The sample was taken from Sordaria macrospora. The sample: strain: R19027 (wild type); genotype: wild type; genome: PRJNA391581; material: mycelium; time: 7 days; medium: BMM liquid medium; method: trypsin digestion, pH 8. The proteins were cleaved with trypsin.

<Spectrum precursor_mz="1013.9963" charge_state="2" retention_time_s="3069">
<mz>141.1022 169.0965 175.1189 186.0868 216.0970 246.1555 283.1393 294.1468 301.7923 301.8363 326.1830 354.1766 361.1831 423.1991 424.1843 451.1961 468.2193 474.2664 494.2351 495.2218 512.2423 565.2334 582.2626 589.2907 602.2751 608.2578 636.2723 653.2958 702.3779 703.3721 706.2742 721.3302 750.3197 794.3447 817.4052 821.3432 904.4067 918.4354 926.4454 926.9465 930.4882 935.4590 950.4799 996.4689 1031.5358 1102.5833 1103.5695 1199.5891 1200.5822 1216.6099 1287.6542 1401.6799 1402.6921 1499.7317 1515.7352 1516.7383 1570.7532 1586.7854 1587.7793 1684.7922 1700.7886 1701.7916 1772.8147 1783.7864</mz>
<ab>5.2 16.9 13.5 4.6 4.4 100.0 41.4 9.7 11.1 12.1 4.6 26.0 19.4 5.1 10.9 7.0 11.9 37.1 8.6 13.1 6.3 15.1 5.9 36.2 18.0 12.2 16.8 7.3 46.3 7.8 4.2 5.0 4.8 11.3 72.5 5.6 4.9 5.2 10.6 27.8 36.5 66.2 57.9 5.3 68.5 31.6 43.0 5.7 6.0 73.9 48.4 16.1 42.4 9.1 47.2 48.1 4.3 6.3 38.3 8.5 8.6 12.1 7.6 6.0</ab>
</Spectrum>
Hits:
1. SAPANANNANATIDIDLDAR 99%
Mods: none; Chemical formula: C82H135N27O33; Error: +3.2 ppm; Share of listed intensity explained: 64%; Taxon: Sordaria macrospora; Neutral mass: 2025.978 Da; Stretches of unproven order: S1-N5
Peak annotations: {"141.10": "internal-AP-CO", "169.10": "internal-AP", "175.12": "y1", "186.09": "internal-AN", "246.16": "y2", "283.14": "internal-PAN", "354.18": "internal-APAN", "361.18": "y3", "423.20": "b5-H2O", "424.18": "b5-NH3", "468.22": "internal-PANAN", "474.27": "y4", "494.24": "b6-H2O", "495.22": "b6-NH3", "512.24": "b6", "582.26": "internal-PANANN", "589.29": "y5", "702.38": "y6", "794.34": "b9-NH3", "817.41": "y7", "926.45": "y18-NH3++", "930.49": "y8", "1031.54": "y9", "1102.58": "y10", "1199.59": "y11-NH3", "1200.58": "y11-NH3 isotope", "1216.61": "y11", "1287.65": "y12", "1401.68": "y13", "1515.74": "y14", "1516.74": "y14 isotope", "1586.79": "y15"}